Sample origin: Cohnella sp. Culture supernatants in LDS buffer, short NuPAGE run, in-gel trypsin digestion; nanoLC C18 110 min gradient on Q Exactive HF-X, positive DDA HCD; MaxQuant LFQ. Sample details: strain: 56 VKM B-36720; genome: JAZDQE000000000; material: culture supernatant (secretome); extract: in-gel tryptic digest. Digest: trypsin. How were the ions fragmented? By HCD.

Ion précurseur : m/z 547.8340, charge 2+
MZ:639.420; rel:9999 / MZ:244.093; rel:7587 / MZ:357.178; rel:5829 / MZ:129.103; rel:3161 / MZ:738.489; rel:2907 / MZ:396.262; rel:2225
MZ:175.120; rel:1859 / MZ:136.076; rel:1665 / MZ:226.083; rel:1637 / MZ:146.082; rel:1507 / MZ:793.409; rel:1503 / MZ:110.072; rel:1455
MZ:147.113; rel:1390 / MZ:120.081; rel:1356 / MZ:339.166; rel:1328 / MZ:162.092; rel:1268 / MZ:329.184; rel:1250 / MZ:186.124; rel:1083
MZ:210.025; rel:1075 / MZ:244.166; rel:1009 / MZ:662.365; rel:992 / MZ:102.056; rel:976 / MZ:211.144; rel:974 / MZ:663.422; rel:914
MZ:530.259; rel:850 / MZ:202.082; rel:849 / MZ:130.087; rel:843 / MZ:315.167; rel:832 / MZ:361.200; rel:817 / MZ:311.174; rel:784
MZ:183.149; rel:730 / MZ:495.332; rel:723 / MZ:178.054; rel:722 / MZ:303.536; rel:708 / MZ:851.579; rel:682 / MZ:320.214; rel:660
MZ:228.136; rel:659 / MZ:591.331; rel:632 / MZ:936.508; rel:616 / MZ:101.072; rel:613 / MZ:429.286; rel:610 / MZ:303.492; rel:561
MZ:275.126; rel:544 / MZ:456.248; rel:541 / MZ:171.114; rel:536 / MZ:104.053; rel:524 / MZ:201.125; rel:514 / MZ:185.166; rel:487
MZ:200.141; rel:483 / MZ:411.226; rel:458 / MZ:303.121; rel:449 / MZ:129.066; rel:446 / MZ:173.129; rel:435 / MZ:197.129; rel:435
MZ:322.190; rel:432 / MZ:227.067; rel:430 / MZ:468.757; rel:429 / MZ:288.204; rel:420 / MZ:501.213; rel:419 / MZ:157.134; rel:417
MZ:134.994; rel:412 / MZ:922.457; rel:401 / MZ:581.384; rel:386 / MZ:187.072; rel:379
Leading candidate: (+42.01)-SNIVPIGKPK
Posterior probability: 70%
Peaks accounted for: 639.420 y(6), 244.093 b(2), 357.178 b(3), 129.103 y(1)-H2O, 738.489 y(7), 396.262 int PIGK, 226.083 b(2)-H2O, 147.113 y(1), 339.166 b(3)-H2O, 329.184 a(3), 186.124 int GK, 244.166 y(2), 102.056 a(1), 211.144 int PI, 130.087 y(1)-NH3, 183.149 int PI-CO, 851.579 y(8), 320.214 y(6)++, 228.136 int NI, 429.286 y(4), 456.248 b(4), 171.114 int IG, 200.141 int NI-CO, 197.129 int VP, 227.067 b(2)-NH3